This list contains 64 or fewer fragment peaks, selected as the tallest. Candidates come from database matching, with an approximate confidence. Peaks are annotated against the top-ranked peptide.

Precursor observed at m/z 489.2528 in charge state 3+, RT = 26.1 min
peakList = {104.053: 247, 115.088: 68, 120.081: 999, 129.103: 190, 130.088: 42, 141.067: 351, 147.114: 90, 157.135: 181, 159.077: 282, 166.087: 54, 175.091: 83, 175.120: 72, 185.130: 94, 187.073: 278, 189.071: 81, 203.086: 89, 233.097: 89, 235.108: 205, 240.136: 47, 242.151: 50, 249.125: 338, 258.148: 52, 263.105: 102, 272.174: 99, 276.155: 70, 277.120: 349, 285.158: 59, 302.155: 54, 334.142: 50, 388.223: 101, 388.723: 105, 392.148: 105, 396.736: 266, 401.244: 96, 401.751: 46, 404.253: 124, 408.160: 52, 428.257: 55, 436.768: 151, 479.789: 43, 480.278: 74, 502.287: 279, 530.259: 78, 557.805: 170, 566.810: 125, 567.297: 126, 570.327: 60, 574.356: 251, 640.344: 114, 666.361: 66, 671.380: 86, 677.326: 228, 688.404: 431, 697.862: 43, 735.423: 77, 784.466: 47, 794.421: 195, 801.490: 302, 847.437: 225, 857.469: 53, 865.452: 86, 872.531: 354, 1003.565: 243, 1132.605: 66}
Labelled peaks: y(1) (147.11), y(2) (276.16), y(3) (404.25), y(5) (574.36), y(6) (688.40), y(7) (801.49), y(7)++ (401.24), y(8) (872.53), y(8)++ (436.77), y(9) (1003.57), y(9)++ (502.29), y(10) (1132.61), y(10)++ (566.81), y(11)++ (640.34), y(12)++ (697.86), b(2) (187.07), b(3) (334.14), y(1)-H2O (129.10), y(1)-NH3 (130.09), y(2)-H2O (258.15), y(6)-NH3 (671.38), y(7)-NH3 (784.47), y(8)-NH3++ (428.26), y(10)-H2O++ (557.81), a(2) (159.08), internal AL-CO (157.14), internal MA-CO (175.09), internal AL (185.13), internal MA (203.09), internal DF-CO (235.11), internal FE-CO (249.13), internal DF (263.11), internal FE (277.12), internal LNG (285.16), internal DFE (392.15), internal FEM (408.16), imm M (104.05), imm F (120.08)
Potential peptides:
1. ADFEMALNGIKEK | 99%
Molecular formula: C64H104N16O21S | Precursor error: +5.7 ppm | Share of listed intensity explained: 71% | Bond coverage: 11 of 12 | From protein: Elongation factor G (C3Y92_19550, A0A4P6HPS9) | Neutral mass: 1464.737 Da | Order not fixed by the main ion series: G9-I10

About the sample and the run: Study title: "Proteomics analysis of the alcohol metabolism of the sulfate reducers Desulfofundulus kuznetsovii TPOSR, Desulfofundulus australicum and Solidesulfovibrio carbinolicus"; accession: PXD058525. Recorded for this sample: material: cells; genotype: wild type; treatment: electron donor: ethanol; dose: 20 mM; medium: sulfate basal medium with cobalt and vitamin B12; time: mid-exponential phase. Digest: trypsin. The instrument was Orbitrap Exploris 480, and the fragmentation method was HCD.